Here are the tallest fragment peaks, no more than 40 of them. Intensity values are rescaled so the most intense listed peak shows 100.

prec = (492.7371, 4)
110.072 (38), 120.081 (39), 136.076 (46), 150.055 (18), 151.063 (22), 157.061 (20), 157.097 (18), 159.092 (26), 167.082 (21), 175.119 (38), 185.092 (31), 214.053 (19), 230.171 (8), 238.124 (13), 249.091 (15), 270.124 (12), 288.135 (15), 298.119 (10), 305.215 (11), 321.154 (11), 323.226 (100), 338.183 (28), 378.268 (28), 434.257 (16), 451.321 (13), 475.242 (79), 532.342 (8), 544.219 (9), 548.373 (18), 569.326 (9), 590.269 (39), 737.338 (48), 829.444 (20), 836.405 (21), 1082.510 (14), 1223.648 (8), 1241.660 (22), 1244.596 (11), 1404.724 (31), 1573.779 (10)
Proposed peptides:
* (tmtpro)-TM(ox)EWYTVFDHYR [99%]
PTMs: a TMTpro tag on the N-terminus and oxidation on M2 | Chemical formula: C85[13C]7H127N19[15N]2O25S | Backbone bonds with an ion: 6 of 11 | Precursor neutral mass: 1966.919 Da | Residues whose order the peaks leave open: T1-T6
Peaks accounted for:
  475.242 y3
  737.338 y5
  136.076 Imm-Y
  120.081 Imm-F
  590.269 y4
  110.072 Imm-H
  175.119 y1
  338.183 y2
  378.268 a1
  159.092 Imm-W
  836.405 y6
  1082.510 y8-H2O
  238.124 y3++
  321.154 y2-NH3
  305.215 intact tag

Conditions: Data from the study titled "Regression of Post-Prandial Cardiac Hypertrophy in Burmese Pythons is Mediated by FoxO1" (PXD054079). The sample originates from Python bivittatus. Proteolytic enzyme: trypsin. Data acquired on Q Exactive HF-X. Where isotope peaks gave a fragment's charge, it was converted to its singly charged m/z.